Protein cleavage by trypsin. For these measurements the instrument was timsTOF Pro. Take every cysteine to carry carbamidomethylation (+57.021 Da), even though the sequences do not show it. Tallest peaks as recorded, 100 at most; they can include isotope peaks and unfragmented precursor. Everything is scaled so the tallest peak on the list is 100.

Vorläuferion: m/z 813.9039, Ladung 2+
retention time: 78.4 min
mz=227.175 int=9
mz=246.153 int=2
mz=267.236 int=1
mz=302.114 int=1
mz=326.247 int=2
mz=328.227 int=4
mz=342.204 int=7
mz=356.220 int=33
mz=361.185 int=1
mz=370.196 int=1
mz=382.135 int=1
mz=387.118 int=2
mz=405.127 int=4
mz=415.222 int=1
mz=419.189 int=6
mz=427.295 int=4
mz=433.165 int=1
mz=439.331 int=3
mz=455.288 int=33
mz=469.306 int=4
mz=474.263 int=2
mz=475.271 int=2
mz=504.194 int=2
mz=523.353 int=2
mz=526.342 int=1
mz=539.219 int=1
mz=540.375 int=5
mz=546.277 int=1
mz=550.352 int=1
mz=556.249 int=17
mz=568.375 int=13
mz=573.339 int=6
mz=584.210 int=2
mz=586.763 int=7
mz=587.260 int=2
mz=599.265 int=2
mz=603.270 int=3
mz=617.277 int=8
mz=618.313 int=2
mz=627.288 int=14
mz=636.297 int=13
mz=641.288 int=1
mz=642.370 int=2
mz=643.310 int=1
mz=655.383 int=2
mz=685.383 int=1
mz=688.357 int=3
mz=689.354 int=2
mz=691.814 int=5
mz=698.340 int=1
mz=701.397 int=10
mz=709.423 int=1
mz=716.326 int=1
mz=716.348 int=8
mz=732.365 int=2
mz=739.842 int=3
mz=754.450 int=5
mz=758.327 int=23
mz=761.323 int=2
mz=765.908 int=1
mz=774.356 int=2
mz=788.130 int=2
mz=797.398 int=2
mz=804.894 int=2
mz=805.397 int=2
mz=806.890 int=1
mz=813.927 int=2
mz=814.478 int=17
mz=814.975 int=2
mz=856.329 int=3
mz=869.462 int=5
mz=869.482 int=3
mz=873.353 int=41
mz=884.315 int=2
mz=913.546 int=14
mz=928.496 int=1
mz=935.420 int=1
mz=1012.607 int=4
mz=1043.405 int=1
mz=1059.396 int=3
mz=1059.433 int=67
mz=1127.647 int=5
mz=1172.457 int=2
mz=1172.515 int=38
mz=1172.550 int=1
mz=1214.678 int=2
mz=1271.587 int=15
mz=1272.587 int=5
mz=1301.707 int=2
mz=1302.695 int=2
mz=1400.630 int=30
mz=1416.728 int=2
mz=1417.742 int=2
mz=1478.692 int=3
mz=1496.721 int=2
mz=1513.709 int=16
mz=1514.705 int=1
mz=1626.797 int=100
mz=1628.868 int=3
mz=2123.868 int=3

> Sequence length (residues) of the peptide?
Residues: 13.

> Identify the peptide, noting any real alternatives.
VLEILWDMAHEDR
Confidence: high

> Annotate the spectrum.
419.189: y3
556.249: y4
627.288: y5
758.327: y6
873.353: y7
1059.433: y8
1172.515: y9
586.763: y9(2+)
643.310: y10(2+)
342.204: b3
455.288: b4
568.375: b5
754.450: b6
869.482: b7
539.219: y4-17
856.329: y7-17
427.295: a4
540.375: a5
804.894: precursor-18(2+)
1626.797: precursor
227.175: internal-IL
302.114: internal-WD
356.220: internal-LEI
382.135: internal-HED
469.306: internal-LEIL
504.194: internal-WDMA
587.260: y9(2+) M+1
805.397: precursor-18(2+) M+1

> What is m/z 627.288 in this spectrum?
Peak at m/z 627.288, assigned y5: the last 5 residues (AHEDR), charge 1+.